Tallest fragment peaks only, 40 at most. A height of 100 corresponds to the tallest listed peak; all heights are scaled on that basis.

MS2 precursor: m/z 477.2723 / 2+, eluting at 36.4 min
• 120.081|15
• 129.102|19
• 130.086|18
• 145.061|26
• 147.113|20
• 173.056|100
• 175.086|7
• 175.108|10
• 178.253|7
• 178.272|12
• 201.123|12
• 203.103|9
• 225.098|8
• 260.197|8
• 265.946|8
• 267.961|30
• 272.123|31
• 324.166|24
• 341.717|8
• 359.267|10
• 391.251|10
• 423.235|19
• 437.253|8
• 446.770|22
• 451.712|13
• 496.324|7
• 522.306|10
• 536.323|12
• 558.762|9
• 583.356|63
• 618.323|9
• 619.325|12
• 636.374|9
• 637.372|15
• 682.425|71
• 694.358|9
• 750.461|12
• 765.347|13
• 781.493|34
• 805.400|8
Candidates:
1. [+43.0058]-EVVSHVIK (90%)
Modified residues: carbamylation on the N-terminus
Chemical formula: C42H72N12O13
Mass error: -4.3 ppm
Matched intensity: 66%
Bond coverage: 7 of 7
Protein: 4-hydroxyphenylpyruvate dioxygenase (Hpd, P49429)
Protein positions: 56-63
Organism: Mus musculus
Neutral mass: 952.530 Da
Order not fixed by the main ion series: none
Interpreted peaks: 129.10 is y1-H2O, 130.09 is y1-NH3, 145.06 is a1, 147.11 is y1, 173.06 is b1, 225.10 is internal SH, 260.20 is y2, 272.12 is b2, 324.17 is internal VSH, 341.72 is y6++, 359.27 is y3, 391.25 is y7++, 423.24 is internal VVSH, 437.25 is internal SHVI, 496.32 is y4, 583.36 is y5, 682.43 is y6, 694.36 is b6, 781.49 is y7

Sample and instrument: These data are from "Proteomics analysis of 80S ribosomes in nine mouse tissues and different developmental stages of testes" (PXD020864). Species: Mus musculus. Conditions of this sample: material: liver; time: adult; extract: 80S ribosome (monosome) proteins. Digested with trypsin. The instrument was Orbitrap Fusion Lumos, and the fragmentation method was HCD.